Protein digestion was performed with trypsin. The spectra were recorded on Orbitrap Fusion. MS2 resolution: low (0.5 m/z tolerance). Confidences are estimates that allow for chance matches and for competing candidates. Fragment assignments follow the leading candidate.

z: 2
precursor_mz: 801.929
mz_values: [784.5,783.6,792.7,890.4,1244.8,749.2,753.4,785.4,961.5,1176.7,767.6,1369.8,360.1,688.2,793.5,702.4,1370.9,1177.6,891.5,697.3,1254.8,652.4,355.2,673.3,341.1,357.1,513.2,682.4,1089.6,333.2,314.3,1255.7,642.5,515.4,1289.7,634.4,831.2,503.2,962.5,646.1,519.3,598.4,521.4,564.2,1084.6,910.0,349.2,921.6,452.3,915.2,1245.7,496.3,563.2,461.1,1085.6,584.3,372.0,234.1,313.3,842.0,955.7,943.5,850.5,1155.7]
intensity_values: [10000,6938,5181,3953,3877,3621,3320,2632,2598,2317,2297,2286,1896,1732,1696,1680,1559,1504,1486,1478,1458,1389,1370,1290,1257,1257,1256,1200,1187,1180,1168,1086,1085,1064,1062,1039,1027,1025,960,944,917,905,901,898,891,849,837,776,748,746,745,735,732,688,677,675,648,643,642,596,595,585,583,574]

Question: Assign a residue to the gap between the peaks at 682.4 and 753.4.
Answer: The observed gap, 71.0, agrees with the residue mass of alanine (A), 71.0.

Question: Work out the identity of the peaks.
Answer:
y(2) 234.1
y(3) 349.2
y(5) 519.3
y(6) 682.4
y(7) 753.4
y(8) 890.4
y(9) 961.5
y(10) 1089.6
y(11) 1176.7
y(12) 1289.7
b(3) 314.3
b(6) 642.5
b(8) 850.5
b(9) 921.6
b(10) 1084.6
b(11) 1155.7
b(12) 1254.8
b(13) 1369.8
y(9)-H2O 943.5
b(5)-H2O 496.3
b(9)-H2O²⁺ 452.3
p-H2O²⁺ 792.7
y(8) M+1 891.5
y(9) M+1 962.5
b(10) M+1 1085.6
y(11) M+1 1177.6
b(12) M+1 1255.7
b(13) M+1 1370.9

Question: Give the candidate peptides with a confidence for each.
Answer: TVLLSQAHAYAVDSK (very high)

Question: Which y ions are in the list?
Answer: y2, y3, y5, y6, y7, y8, y9, y10, y11 and y12.

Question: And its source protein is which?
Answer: Small ribosomal subunit protein mS29 (RSM23, Q01163), residues 157 to 171.

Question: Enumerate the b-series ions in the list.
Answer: b3, b6, b8, b9, b10, b11, b12 and b13.

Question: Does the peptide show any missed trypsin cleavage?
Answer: No.